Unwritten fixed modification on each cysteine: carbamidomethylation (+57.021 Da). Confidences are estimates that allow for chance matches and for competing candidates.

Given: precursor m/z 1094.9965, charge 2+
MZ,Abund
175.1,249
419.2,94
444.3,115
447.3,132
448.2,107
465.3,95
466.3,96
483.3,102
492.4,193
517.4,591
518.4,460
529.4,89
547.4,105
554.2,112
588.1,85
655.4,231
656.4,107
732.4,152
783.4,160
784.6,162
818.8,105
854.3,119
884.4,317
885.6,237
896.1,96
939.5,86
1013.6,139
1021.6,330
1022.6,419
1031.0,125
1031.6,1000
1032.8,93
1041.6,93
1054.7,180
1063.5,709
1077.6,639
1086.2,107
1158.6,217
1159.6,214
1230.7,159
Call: STM[+15.9949]M[+15.9949]AGVSYAHHTQYGFLR
Match probability: 98%
Also possible: none
Molecular formula: C95H141N27O29S2
Calculated monoisotopic mass: 2187.9830 Da
Mass error: -2.1 ppm
Cleavages seen: 9 of 18
Stretches of unproven order: S1-M4, G6-A10, G16-L18
What each peak is: 1031.6 [b10]; 1021.6 [y8]; 884.4 [y7]; 175.1 [y1]; 655.4 [y5]; 1158.6 [y9]; 492.4 [y4]; 783.4 [y6]; 554.2 [b5]; 1086.2 [p-H2O++]; 656.4 [y5 13C]; 483.3 [b4]; 1032.8 [b10 13C]

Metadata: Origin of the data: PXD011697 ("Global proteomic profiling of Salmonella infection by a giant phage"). Sample conditions: organism: Salmonella enterica serovar Typhimurium; material: cells; medium: M9CA medium with glucose. Proteins were cut into peptides with trypsin. The mass spectrometer used for acquisition was Orbitrap Fusion Lumos. The fragment scans are low resolution (about ±0.5 m/z).